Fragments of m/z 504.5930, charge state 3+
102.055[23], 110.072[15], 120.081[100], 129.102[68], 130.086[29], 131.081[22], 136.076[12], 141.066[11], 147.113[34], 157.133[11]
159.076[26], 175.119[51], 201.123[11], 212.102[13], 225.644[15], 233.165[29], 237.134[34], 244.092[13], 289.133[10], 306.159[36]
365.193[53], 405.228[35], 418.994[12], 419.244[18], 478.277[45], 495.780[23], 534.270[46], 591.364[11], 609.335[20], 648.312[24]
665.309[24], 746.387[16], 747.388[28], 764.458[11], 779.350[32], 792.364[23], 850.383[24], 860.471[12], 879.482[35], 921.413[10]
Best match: VHQILEGSNEVMR (99%)
PTMs: none | Chemical formula: C63H106N20O21S | Precursor mass error: +0.6 ppm | Intensity explained: 39% | Cleavages seen: 10 of 12 | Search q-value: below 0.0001 | Source protein: Isobutyryl-CoA dehydrogenase, mitochondrial (ACAD8, Q9UKU7) | Residues: 393-405 | Taxon: Homo sapiens | Neutral mass: 1510.757 Da
What each peak is: [(365.193, "b3+"), (175.119, "y1+"), (534.270, "y4+"), (478.277, "b4+"), (306.159, "y2+"), (405.228, "y3+"), (237.134, "b2+"), (648.312, "y5+"), (102.055, "imm E"), (792.364, "y7+"), (110.072, "imm H"), (591.364, "b5+"), (289.133, "y2-NH3+"), (921.413, "y8+")]

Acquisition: Organism: Homo sapiens. Conditions of this sample: material: tumor tissue; clinical group: papillary craniopharyngioma. Proteins were proteolysed with trypsin. The spectra come from Q Exactive Plus, and fragmentation was by HCD.